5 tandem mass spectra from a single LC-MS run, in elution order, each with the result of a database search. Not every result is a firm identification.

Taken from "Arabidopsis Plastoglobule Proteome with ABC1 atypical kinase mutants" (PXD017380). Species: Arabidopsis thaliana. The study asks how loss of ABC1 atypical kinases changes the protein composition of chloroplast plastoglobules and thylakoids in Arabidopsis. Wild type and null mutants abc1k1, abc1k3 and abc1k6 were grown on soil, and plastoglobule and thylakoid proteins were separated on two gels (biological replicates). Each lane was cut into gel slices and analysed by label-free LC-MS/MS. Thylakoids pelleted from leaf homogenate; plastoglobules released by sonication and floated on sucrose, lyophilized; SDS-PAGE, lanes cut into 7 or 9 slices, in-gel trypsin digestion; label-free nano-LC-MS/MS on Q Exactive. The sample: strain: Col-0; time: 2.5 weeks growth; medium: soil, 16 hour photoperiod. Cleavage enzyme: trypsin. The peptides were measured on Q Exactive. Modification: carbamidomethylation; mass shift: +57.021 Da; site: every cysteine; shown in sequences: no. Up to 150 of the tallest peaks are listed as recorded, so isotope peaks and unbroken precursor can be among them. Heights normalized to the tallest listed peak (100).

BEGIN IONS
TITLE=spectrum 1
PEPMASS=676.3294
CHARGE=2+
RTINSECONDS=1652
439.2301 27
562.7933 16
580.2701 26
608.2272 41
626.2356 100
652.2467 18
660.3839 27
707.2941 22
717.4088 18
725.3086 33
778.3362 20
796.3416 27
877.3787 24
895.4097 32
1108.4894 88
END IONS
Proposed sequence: NVGSVVAVDQDPK and an aluminium ion in place of three protons (+23.958 Da), position not fixed by the fragments
Confidence: low, 40%
Peak annotations: 626.2356 -> y5, 725.3086 -> y6, 796.3416 -> y7, 895.4097 -> y8, 1108.4894 -> b11, 608.2272 -> y5-H2O, 707.2941 -> y6-H2O, 778.3362 -> y7-H2O, 439.2301 -> b5-H2O

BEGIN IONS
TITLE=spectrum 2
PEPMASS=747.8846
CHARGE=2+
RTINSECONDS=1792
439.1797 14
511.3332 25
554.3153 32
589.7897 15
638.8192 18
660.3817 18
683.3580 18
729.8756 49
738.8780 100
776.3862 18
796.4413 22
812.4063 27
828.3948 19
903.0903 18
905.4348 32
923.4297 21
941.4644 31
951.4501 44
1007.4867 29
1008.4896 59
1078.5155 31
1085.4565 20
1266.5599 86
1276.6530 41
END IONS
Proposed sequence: AFVVHELKDDLGK, carrying an aluminium ion in place of three protons (+23.958 Da) at an undetermined site
Confidence: low, 40%
Peak annotations: 812.4063 -> y7, 941.4644 -> y8, 1078.5155 -> y9, 1276.6530 -> y11, 638.8192 -> y11++, 554.3153 -> b5, 683.3580 -> b6, 796.4413 -> b7, 589.7897 -> b10++, 923.4297 -> y8-H2O, 738.8780 -> precursor-H2O++

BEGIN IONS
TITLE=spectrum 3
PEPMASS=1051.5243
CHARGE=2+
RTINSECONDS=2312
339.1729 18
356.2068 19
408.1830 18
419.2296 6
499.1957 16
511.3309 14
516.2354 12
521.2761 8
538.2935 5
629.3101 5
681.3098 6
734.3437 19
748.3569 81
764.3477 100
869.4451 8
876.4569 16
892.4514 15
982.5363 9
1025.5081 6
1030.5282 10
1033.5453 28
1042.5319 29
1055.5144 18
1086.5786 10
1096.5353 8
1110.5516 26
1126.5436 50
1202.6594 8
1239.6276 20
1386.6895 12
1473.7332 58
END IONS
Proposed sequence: QVQCISFIAYKP(ox)PSFTEA
Confidence: very low, 20%
Competing matches: QVQCISFIAYKPP(ox)SFTEA (very low, 20%)
The doubt is over which residue is modified.
Peak annotations, taking the likeliest candidate: 764.3477 -> y7, 892.4514 -> y8, 1055.5144 -> y9, 1126.5436 -> y10, 1239.6276 -> y11, 1386.6895 -> y12, 1473.7332 -> y13, 629.3101 -> b5, 499.1957 -> b4-NH3, 419.2296 -> internal SFIA

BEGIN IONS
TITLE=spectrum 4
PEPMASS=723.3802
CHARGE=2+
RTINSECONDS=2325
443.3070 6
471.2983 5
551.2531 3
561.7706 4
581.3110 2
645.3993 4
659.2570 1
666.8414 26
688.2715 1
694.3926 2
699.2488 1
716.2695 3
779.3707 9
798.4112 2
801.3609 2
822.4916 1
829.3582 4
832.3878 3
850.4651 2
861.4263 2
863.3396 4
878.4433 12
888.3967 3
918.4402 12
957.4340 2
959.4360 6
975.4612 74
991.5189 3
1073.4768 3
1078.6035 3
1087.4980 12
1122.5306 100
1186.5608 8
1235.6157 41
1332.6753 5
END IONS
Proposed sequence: LPNFLE(me)SCPNLK
Confidence: very low, 35%
Peak annotations: 471.2983 -> y4, 861.4263 -> y7, 1235.6157 -> y10, 1332.6753 -> y11, 666.8414 -> y11++, 975.4612 -> b8, 1186.5608 -> b10, 798.4112 -> b7-NH3, 957.4340 -> b8-H2O

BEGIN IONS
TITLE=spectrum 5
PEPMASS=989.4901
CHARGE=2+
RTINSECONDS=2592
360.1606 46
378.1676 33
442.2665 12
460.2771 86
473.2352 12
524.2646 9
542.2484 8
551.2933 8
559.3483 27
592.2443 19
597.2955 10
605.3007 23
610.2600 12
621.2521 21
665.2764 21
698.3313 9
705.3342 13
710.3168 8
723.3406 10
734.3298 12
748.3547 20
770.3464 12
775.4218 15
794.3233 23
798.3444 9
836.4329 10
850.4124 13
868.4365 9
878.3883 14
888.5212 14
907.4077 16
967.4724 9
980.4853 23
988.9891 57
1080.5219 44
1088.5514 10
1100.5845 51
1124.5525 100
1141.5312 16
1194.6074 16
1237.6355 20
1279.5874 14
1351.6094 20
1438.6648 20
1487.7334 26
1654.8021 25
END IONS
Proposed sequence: FETLSYLPDLTDVELAK + an aluminium ion in place of three protons (+23.958 Da) (site open)
Confidence: fairly high, 90%
Peak annotations: 460.2771 -> y4, 559.3483 -> y5, 775.4218 -> y7, 888.5212 -> y8, 1124.5525 -> y10, 1237.6355 -> y11, 1487.7334 -> y13, 378.1676 -> b3, 442.2665 -> y4-H2O, 360.1606 -> b3-H2O, 473.2352 -> b4-H2O, 723.3406 -> b6-H2O, 836.4329 -> b7-H2O, 980.4853 -> precursor-H2O++, 665.2764 -> internal PD(al)LTDV